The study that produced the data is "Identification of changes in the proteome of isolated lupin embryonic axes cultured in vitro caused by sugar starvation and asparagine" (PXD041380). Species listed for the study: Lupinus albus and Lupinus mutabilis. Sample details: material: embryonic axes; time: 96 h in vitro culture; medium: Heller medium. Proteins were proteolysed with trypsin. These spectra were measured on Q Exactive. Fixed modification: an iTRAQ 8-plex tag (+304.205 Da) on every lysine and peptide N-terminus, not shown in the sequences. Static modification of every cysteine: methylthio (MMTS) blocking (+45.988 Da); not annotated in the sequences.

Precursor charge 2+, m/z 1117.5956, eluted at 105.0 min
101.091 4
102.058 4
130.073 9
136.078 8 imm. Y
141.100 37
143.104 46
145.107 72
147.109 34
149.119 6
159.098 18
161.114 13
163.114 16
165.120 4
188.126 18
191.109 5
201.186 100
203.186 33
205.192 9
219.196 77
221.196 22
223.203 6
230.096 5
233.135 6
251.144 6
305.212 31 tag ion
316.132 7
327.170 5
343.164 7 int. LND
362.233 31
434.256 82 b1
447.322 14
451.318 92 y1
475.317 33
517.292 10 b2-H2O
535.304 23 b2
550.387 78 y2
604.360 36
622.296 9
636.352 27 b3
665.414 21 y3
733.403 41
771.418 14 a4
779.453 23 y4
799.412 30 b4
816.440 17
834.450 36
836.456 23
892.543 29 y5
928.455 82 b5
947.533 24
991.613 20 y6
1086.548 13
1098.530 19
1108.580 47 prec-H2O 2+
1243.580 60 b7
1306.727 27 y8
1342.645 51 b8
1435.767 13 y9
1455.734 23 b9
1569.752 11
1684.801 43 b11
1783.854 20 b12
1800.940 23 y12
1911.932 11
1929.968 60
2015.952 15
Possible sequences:
1. ETTYEWEVLNDVK, probability 99%
Modifications: only the fixed ones | Monoisotopic mass: 2233.1728 Da | Matched intensity: 48% | Backbone bonds with an ion: 11 of 12 | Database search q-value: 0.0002 | Source protein: Endoplasmin homolog (Lalb_Chr11g0061831, A0A6A4PPH1) | Location: 333-345 | Order not fixed by the main ion series: W6-E7